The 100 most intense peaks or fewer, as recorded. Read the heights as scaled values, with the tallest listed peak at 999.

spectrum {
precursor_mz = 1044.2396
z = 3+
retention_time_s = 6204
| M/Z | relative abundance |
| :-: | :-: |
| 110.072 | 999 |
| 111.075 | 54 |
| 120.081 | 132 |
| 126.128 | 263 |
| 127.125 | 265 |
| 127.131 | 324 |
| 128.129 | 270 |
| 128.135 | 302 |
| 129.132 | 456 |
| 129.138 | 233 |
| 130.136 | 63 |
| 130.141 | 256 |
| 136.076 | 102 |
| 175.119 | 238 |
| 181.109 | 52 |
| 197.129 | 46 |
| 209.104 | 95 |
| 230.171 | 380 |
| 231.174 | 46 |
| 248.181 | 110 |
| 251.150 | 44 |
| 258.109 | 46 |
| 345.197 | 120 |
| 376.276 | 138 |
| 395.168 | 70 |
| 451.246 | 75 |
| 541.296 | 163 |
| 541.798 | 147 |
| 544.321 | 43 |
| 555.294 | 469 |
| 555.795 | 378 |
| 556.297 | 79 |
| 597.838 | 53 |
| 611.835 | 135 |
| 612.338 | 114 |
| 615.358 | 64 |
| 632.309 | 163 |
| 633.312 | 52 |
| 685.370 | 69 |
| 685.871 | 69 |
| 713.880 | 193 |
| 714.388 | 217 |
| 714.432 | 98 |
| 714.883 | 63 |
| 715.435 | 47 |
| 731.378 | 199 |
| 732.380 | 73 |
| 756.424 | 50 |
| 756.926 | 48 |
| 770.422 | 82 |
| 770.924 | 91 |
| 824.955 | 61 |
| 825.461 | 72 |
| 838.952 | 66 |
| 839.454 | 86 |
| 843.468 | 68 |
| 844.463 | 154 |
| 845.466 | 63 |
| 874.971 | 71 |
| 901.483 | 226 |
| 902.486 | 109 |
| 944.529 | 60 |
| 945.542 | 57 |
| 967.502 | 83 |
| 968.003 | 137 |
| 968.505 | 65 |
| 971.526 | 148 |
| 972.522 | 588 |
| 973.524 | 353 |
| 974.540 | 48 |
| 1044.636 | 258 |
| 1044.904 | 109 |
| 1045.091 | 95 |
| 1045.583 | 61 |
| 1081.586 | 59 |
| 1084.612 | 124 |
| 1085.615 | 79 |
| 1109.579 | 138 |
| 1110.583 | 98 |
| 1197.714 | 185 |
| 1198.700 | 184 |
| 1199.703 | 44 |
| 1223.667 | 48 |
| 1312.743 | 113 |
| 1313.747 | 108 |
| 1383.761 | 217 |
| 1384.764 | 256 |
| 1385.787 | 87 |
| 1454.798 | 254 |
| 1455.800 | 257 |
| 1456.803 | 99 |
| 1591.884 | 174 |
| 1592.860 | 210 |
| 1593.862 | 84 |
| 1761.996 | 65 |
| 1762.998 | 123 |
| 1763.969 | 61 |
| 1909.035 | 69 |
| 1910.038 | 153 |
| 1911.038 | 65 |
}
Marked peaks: 110.072 imm H; 111.075 imm H+i; 120.081 imm F; 126.128 reporter; 127.125 reporter; 127.131 reporter; 128.129 reporter; 128.135 reporter; 129.132 reporter; 129.138 reporter; 130.136 reporter; 130.141 reporter; 175.119 y1; 181.109 int(AH-CO); 209.104 int(AH); 230.171 intact tag; 231.174 intact tag+i; 251.150 int(HI); 258.109 int(QE); 345.197 b1; 395.168 int(HAAD); 544.321 y5; 555.294 b9(2+); 555.795 b9(2+)+i; 556.297 b9(2+)+2i; 611.835 b10(2+); 612.338 b10(2+)+i; 615.358 y6; 632.309 b4; 633.312 b4+i; 685.370 b11(2+); 685.871 b11(2+)+i; 713.880 b12(2+); 714.388 b12(2+)+i; 714.432 y7; 714.883 b12(2+)+2i; 715.435 y7+i; 731.378 b5; 732.380 b5+i; 770.422 b13(2+); 770.924 b13(2+)+i; 825.461 y8-H2O; 838.952 b14(2+); 839.454 b14(2+)+i; 843.468 y8; 844.463 b6; 845.466 b6+i; 901.483 b7; 902.486 b7+i; 944.529 a8; 967.502 b17(2+); 968.003 b17(2+)+i; 968.505 b17(2+)+2i; 971.526 y9; 972.522 b8; 973.524 b8+i; 1081.586 a9; 1084.612 y10; 1085.615 y10+i; 1109.579 b9; 1110.583 b9+i; 1383.761 y13; 1384.764 y13+i; 1454.798 y14; 1455.800 y14+i; 1456.803 y14+2i; 1909.035 y18; 1910.038 y18+i; 1911.038 y18+2i
Sequence: (tmt)-DTGEVLGAHIFGLHAADLIQEVANAIAR
Posterior probability: 0.99
Modifications: a TMT 6/10/11-plex tag on the N-terminus
Molecular formula: C136[13C]4H225N38[15N]O42
Theoretical neutral mass: 3129.6774 Da
Mass error: +6.3 ppm
Backbone bonds with an ion: 21 of 27
Residues the ladder does not order: T2-E4, A16-D17, N24-A27

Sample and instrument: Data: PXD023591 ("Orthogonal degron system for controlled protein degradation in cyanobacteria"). The sample material stems from Synechococcus elongatus PCC 7942 = FACHB-805. The sample: strain: PCC 7942; method: TMT labelling, nanoLC-MS/MS Q Exactive HF-X, HCD DDA; mixed conditions: uninduced, 2 h induced, 4 h induced degron system (3 replicates each). The protease here was trypsin.